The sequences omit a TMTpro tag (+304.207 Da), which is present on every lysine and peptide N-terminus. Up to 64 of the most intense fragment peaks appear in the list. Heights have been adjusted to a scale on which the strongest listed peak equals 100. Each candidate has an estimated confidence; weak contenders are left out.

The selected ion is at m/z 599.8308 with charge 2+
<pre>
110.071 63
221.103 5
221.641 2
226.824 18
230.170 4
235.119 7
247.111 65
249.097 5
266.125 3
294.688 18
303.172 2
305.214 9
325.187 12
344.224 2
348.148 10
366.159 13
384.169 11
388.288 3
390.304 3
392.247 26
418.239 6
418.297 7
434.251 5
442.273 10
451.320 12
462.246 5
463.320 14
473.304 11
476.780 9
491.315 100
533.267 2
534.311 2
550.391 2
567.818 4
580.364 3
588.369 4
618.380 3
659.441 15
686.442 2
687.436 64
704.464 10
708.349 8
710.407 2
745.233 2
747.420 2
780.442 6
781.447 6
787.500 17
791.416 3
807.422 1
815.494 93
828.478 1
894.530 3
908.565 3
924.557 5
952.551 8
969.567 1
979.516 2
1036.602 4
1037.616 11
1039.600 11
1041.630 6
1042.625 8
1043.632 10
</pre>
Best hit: SVPVQHPM
Conf.: 0.98
Chemical formula: C47[13C]7H88N12[15N]2O14S
Monoisotopic mass: 1197.6501 Da
Precursor mass error: -2.5 ppm
Share of listed intensity explained: 72%
Cleavages seen: 6 of 7
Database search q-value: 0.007
Peptide ends: one end was not made by the enzyme
Peaks accounted for: 110.071: Imm-H | 235.119: internal HP | 247.111: y2 | 266.125: internal QH | 305.214: tag ion | 325.187: internal PVQ | 366.159: y3-H2O | 384.169: y3 | 392.247: b1 | 462.246: internal PVQH | 463.320: a2 | 473.304: b2-H2O | 476.780: b6++ | 491.315: b2 | 588.369: b3 | 659.441: a4 | 687.436: b4 | 708.349: y6 | 787.500: a5 | 807.422: y7 | 815.494: b5 | 924.557: a6 | 952.551: b6

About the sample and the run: Proteins were cut into peptides with trypsin. Mass spectrometer used: Orbitrap Fusion Lumos.